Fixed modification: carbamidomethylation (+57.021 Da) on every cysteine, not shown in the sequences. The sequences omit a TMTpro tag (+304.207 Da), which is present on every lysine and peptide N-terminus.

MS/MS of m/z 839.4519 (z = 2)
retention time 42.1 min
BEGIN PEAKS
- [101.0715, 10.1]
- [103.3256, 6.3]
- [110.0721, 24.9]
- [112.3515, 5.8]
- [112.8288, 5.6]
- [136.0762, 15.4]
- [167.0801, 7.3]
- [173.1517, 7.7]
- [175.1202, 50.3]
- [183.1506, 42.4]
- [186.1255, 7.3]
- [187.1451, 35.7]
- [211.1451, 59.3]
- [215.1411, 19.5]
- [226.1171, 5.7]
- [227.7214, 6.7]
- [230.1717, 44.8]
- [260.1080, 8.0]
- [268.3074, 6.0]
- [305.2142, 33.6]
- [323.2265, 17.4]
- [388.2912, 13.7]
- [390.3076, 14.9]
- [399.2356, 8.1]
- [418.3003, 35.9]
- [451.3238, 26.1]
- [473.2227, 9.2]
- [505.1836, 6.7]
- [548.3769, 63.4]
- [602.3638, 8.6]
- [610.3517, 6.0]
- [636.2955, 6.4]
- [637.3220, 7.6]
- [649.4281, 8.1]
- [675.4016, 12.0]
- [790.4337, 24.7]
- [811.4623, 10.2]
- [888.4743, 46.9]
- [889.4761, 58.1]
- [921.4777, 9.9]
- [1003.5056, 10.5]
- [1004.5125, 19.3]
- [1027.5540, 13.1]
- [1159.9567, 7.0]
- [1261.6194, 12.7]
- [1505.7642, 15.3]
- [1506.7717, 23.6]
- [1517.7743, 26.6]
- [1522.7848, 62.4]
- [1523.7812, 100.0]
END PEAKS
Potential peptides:
1) LQEDMQNVLQR (secure, 99%)
Chemical formula: C64[13C]7H121N19[15N]2O23S | Bonds covered: 5 of 10 | Taxon: Mus musculus | Neutral mass: 1676.889 Da
Annotation: 101.0715 is imm. Q; 175.1202 is y1; 305.2142 is whole tag; 390.3076 is a1; 399.2356 is y3-NH3; 418.3003 is b1; 675.4016 is b3; 790.4337 is b4; 888.4743 is y7; 921.4777 is b5; 1003.5056 is y8

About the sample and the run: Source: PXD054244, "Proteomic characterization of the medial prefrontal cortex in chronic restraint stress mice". The sample comes from Mus musculus. Recorded for this sample: material: medial prefrontal cortex. Digestion enzyme: trypsin. Recorded on Orbitrap Fusion Lumos.